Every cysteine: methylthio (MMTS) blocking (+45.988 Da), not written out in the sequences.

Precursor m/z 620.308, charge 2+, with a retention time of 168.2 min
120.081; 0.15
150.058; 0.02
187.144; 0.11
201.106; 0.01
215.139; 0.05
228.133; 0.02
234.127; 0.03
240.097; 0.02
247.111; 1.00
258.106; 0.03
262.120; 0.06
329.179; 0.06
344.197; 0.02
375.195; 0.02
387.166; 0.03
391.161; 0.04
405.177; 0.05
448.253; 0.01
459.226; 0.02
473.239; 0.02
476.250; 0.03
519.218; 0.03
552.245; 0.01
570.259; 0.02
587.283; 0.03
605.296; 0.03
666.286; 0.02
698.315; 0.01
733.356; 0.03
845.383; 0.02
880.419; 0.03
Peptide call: TLNFEQFLPM
Reliability: confident
Modified residues: none
Matched intensity: 92%
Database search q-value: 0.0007
Taxon: Gallus gallus
Peptide ends: one end was not made by the enzyme
Peak identities:
150.058 → y1
247.111 → y2
215.139 → b2
329.179 → b3
476.250 → b4
605.296 → b5
733.356 → b6
880.419 → b7
459.226 → b4-NH3
587.283 → b5-H2O
187.144 → a2
448.253 → a4
228.133 → int LN
240.097 → int EQ-H2O
258.106 → int EQ
262.120 → int NF
387.166 → int FEQ-H2O
391.161 → int NFE
405.177 → int FEQ
519.218 → int NFEQ
552.245 → int FEQF
120.081 → imm(F)

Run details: The sample analysed here came from Gallus gallus. The study asks how chicken astrovirus infection, linked to white chick syndrome, changes the spleen proteome. Twenty-one-day-old specific-pathogen-free White Leghorn chickens were orally infected with the virus or given PBS, and spleens taken 4 days later were compared by label-free quantitative proteomics and integrated with earlier RNA-seq data. The sample: strain: specific-pathogen-free White Leghorn; material: spleen; time: 4 days post-infection. Digestion of the proteins employed trypsin. Source instrument: Q Exactive.